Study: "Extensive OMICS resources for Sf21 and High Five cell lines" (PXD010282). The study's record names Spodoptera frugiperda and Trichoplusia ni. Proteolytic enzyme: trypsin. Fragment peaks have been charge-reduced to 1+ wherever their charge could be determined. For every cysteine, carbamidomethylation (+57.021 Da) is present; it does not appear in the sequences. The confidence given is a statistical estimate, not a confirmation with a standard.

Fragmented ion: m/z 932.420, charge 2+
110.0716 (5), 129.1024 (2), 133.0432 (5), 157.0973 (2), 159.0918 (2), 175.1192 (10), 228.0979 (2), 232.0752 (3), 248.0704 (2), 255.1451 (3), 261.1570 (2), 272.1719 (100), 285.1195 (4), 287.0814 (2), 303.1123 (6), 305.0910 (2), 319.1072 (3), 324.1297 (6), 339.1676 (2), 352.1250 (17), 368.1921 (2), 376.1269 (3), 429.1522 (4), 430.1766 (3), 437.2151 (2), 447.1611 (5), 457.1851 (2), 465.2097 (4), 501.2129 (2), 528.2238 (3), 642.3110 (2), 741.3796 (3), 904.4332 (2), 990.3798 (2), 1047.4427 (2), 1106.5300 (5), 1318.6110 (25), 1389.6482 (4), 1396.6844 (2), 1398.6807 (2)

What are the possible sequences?
  VGSCAAPDTTSLMWDPR, probability 99%

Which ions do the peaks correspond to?
272.17: y2+
1318.61: y11+
175.12: y1+
303.11: internal-CAA
1106.53: y9+
133.04: imm(C(cam))
1389.65: y12+
232.08: internal-CA
376.13: internal-GSCA
528.22: b6-H2O+
255.15: y2-NH3+
319.11: internal-SCA
287.08: internal-GSC-H2O
904.43: y7+
457.19: b5-H2O+
129.10: a2+
1047.44: b11+
305.09: internal-GSC
157.10: b2+
248.07: internal-SC
159.09: imm(W)

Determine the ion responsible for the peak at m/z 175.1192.
The ion at m/z 175.1192 is y1+, corresponding to the last residue (R), charge 1+.

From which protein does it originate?
Eukaryotic translation initiation factor 2A (LOC118262666, A0A9R0CV15, Spodoptera frugiperda), residues 350 to 366 (not unique: other genes encoding it, 1).